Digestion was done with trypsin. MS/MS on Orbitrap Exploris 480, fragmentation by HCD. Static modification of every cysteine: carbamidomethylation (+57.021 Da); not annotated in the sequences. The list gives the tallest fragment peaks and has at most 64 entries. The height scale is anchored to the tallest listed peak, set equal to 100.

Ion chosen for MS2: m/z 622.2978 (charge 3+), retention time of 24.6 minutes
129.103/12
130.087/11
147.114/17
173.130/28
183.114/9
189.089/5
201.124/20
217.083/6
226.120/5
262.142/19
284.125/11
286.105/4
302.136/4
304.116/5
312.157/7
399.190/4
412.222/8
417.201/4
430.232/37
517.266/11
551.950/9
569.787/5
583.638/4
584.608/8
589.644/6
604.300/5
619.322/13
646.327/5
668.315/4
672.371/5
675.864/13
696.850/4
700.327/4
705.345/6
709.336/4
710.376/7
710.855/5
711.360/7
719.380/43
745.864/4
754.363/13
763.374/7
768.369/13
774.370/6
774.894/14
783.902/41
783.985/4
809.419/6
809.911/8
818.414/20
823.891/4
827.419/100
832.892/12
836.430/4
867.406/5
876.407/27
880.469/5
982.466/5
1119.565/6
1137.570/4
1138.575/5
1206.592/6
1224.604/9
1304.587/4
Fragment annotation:
ion	m/z
y1-H2O	129.103
y1-NH3	130.087
y1	147.114
a2	173.130
b2-H2O	183.114
internal TS	189.089
b2	201.124
internal SE	217.083
y2	262.142
internal PAD	284.125
internal SES-H2O	286.105
internal SES	304.116
b3-H2O	312.157
b4-H2O	399.190
y4-H2O	412.222
b4	417.201
y4	430.232
y5	517.266
y11-H3PO4 2+	569.787
y16 3+	584.608
p-H3PO4 3+	589.644
y6	604.300
y12-H3PO4 2+	619.322
y12 2+	668.315
y13-H3PO4 2+	675.864
y7	705.345
b13-H2O 2+	709.336
y14-H3PO4 2+	719.380
y14 2+	768.369
y8-H3PO4	774.370
y15-H3PO4 2+	783.902
y15-H2O 2+	823.891
y16-H3PO4 2+	827.419
y15 2+	832.892
y16-H2O 2+	867.406
y16 2+	876.407
y10-H3PO4	982.466
y11-H3PO4	1138.575
Best match: ISESLVRHAS[+79.9663]TSSPADK
Est. probability: 0.95
Modifications: phosphorylation on S10
Formula: C74H126N23O31P
Intensity explained: 76%
Observed mass: 1863.872 Da
Order taken from the database: V6-S10, P14-A15